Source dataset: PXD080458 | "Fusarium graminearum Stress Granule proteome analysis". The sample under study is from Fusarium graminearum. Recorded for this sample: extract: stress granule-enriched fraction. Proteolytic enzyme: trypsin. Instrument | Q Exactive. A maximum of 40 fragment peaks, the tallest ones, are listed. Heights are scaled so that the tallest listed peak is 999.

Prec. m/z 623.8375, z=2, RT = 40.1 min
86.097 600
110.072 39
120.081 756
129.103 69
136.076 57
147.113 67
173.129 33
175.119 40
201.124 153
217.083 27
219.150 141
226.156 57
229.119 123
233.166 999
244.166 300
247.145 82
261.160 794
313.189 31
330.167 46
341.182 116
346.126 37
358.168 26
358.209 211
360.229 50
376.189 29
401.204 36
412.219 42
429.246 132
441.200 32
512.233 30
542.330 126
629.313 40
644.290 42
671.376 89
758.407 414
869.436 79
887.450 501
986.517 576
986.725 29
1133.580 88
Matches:
* LFVESELANPK (99%)
Mods: none
Chemical formula: C57H91N13O18
Calculated mass: 1245.6605 Da
Explained intensity: 94%
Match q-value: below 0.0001
Protein match: Squalene synthase ERG9 (ERG9, V6RPN0)
Residues: 190-200
Residues the ladder does not order: none
Annotation:
233.166 → a2
261.160 → b2
120.081 → Imm-F
86.097 → Imm-L/I
986.517 → y9
887.450 → y8
758.407 → y7
244.166 → y2
358.209 → y3
201.124 → internal-VE-CO
219.150 → internal-FV-CO
429.246 → y4
542.330 → y5
229.119 → internal-VE
341.182 → y3-NH3
671.376 → y6
1133.580 → y10
247.145 → internal-FV
869.436 → y8-H2O
129.103 → y1-H2O
147.113 → y1
226.156 → y2-H2O
360.229 → b3
330.167 → internal-SEL
412.219 → y4-NH3
346.126 → internal-ESE
401.204 → internal-SELA
376.189 → internal-FVE
217.083 → internal-ES